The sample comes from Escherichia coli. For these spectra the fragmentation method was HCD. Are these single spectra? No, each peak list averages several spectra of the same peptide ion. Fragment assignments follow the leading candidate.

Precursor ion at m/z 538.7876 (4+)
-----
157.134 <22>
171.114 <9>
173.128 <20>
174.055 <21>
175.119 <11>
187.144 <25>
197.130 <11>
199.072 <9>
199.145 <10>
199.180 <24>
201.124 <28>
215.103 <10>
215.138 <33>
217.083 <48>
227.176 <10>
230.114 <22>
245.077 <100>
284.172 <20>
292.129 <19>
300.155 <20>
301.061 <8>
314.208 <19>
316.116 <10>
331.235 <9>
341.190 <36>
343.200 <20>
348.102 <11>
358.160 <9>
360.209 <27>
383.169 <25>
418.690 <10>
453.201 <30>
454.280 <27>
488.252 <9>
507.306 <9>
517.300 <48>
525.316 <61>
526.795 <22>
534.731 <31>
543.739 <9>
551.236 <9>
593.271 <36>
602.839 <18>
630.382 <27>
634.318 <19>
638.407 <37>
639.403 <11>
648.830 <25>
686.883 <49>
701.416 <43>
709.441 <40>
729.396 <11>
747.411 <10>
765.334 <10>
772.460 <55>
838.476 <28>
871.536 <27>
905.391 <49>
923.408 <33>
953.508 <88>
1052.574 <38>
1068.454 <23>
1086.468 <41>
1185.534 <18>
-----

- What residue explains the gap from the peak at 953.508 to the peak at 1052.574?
  Peak-to-peak difference 99.066; matches valine (V), residue mass 99.068.

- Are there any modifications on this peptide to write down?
  Nope.

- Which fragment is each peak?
  284.172 y2 +HK, 341.190 y3 +G, 454.280 y4 +L, 525.316 y5 +A, 638.407 y6 +L, 709.441 y7 +A, 838.476 y8 +E, 953.508 y9 +D, 1052.574 y10 +V, 526.795 y10^2+, 648.830 y12^2+ +DE, 215.138 b2 +LT, 197.130 b2-H2O, 187.144 a2, 316.116 internal-DEA, 343.200 internal-TQL, 358.160 internal-LDE, 639.403 y6 13C

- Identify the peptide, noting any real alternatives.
  LTWTQLLDEVDEALALGHK
Probability correct: 0.99